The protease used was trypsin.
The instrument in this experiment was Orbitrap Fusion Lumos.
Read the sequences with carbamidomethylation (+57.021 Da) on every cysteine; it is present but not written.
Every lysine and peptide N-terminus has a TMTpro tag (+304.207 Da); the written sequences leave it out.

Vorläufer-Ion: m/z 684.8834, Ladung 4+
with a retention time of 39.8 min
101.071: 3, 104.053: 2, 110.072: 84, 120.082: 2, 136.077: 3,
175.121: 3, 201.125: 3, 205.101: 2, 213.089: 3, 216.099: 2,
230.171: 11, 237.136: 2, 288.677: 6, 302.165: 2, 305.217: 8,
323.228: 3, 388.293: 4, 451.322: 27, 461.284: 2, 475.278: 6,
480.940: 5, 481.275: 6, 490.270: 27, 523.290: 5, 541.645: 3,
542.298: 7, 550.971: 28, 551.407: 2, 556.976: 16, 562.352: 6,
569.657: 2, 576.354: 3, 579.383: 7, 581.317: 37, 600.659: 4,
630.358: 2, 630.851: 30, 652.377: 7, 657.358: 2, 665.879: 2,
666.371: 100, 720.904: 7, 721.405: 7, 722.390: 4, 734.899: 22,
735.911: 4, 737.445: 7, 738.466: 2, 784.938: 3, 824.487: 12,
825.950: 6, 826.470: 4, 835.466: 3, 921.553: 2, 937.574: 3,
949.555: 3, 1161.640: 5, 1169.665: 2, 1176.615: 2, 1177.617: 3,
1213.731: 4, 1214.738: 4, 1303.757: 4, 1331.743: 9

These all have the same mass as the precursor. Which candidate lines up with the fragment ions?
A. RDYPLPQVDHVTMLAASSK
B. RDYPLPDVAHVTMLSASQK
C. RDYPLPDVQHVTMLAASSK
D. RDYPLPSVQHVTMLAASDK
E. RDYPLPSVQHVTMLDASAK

Answer: B
Matched ions (b and y): 6 for A, 19 for B, 9 for C, 4 for D and 4 for E.

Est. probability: 99%
Peak assignments:
- 666.371: b9++
- 110.072: Imm-H
- 581.317: b7++
- 630.851: b8++
- 451.322: y1
- 490.270: b10+++
- 734.899: b10++
- 556.976: b12+++
- 824.487: y5
- 1331.743: b9
- 305.217: intact tag
- 721.405: b3-H2O
- 737.445: y4
- 579.383: y2
- 288.677: b2++
- 562.352: y2-NH3
- 475.278: b5++
- 825.950: b12-H2O++
- 523.290: b11+++
- 1161.640: b7
- 600.659: b13+++
- 722.390: b3-NH3
- 576.354: b2
- 949.555: b5
- 213.089: int. PD
- 136.077: Imm-Y
- 201.125: int. VT
- 937.574: y6
- 101.071: Imm-Q
- 1169.665: y8
- 104.053: Imm-M
- 921.553: a5
- 657.358: b9-H2O++
- 237.136: int. HV
- 216.099: int. SQ